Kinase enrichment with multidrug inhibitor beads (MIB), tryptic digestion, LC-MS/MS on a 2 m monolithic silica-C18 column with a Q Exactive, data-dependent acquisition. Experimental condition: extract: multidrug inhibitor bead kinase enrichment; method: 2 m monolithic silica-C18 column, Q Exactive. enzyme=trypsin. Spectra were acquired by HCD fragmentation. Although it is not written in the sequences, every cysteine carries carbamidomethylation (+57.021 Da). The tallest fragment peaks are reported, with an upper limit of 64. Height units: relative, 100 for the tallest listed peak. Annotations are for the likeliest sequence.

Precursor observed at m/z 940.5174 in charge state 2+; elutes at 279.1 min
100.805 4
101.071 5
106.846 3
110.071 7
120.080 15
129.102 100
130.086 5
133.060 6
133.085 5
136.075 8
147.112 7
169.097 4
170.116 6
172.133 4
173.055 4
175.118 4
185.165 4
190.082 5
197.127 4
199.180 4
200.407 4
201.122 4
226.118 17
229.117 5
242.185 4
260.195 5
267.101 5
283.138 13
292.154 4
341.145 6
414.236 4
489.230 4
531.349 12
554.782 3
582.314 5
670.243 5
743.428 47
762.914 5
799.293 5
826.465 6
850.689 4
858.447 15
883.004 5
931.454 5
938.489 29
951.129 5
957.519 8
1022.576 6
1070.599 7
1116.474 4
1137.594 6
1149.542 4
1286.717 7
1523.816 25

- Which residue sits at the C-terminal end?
  K, lysine.

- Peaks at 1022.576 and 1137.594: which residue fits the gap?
  Gap 115.018: aspartate (D), residue mass 115.027.

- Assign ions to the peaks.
  y1 +K	147.112
y2 +L	260.195
y5 +TAV	531.349
y7 +PD	743.428
y8 +D	858.447
y9 +V	957.519
y10 +L	1070.599
y14	1523.816
y15++ +K	826.465
y16++ +I	883.004
b2 +DI	229.117
b5 +KPQ	582.314
b9	1022.576
b10 +D	1137.594
y1-H2O	129.102
y1-NH3	130.086
y2-H2O	242.185
a2	201.122
internal PQN(deam)	341.145
Imm-Q	101.071

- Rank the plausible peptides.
  DIKPQN(deam)LLVDPDTAVLK
Est. probability: 0.85
Also possible: DIKPQ(deam)NLLVDPDTAVLK [0.10]
Too few site-determining ions to place the modification firmly.

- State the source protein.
  Glycogen synthase kinase-3 alpha (GSK3A, P49840), residues 244 to 260.

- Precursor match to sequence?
  Calc. m/z 940.5224, error -5.3 ppm.

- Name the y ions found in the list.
  y1, y2, y5, y7, y8, y9, y10, y14, y15 and y16.

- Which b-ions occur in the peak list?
  b2, b5, b9 and b10.